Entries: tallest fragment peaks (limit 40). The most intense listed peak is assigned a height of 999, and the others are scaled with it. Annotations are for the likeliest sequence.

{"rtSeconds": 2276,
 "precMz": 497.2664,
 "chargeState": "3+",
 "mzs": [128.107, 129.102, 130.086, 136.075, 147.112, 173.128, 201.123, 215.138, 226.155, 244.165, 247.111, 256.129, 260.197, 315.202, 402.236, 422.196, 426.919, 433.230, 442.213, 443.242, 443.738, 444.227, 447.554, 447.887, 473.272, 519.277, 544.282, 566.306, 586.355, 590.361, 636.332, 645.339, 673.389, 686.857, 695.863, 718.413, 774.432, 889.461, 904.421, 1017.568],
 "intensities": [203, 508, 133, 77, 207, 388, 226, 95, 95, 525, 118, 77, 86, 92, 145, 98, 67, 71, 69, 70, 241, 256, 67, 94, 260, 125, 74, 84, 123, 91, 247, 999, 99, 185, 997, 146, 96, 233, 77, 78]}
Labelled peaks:
- y1-H2O, 129.102
- y1-NH3, 130.086
- y1, 147.112
- a2, 173.128
- b2, 201.123
- y2-H2O, 226.155
- y2, 244.165
- int SAP, 256.129
- y3, 315.202
- y4, 402.236
- y5, 473.272
- y11^2, 566.306
- y6, 586.355
- y13-H2O^2, 636.332
- y13^2, 645.339
- y7, 673.389
- y14-H2O^2, 686.857
- y14^2, 695.863
- y8, 774.432
- y9, 889.461
- y10, 1017.568
Best hit: VTGTNKDTSLASAPK
Est. probability: 99%
Close rivals: none
Elemental formula: C62H108N18O24
Error: -0.7 ppm
Bond coverage: 13 of 14
Measured neutral mass: 1488.777 Da

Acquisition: Sample conditions: material: cell lysate; treatment: vehicle (DMSO); time: 4 h. Proteolysis: trypsin. Spectra from Orbitrap Fusion.